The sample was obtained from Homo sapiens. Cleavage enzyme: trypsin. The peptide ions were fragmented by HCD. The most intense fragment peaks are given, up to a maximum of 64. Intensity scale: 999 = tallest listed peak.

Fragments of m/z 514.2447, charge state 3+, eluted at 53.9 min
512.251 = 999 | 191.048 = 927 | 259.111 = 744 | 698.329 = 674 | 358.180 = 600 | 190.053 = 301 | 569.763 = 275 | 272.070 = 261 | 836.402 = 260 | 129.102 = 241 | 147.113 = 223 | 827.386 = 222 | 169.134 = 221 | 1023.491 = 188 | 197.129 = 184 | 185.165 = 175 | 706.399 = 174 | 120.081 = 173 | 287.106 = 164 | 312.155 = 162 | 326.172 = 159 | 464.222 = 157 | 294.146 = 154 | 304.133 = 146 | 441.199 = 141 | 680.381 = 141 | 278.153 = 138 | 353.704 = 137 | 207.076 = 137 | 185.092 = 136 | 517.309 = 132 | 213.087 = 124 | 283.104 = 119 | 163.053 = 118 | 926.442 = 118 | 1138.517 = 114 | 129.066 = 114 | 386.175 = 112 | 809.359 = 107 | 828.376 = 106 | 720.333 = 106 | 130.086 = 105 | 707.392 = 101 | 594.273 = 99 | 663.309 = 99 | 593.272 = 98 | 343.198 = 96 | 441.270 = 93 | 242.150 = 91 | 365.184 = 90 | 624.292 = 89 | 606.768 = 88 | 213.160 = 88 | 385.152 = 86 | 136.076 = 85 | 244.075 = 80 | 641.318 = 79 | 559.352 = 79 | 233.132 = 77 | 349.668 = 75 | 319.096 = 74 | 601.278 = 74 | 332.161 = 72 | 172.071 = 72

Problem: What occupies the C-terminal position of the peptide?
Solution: Residue: lysine (K).

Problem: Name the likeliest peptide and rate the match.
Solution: (carb)-M(ox)IVDPVEPHGEMK
Confidence: 99%
Next best: none close

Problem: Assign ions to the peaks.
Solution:
129.10: y1-18
130.09: y1-17
147.11: y1
163.05: a1
191.05: b1
278.15: y2
304.13: b2
312.16: int VDP
326.17: int PVE
349.67: y6(2+)
441.20: int DPVE
464.22: y4
512.25: y9(2+)
569.76: y10(2+)
601.28: y5
698.33: y6
809.36: y7-18
926.44: y8
1023.49: y9
1138.52: y10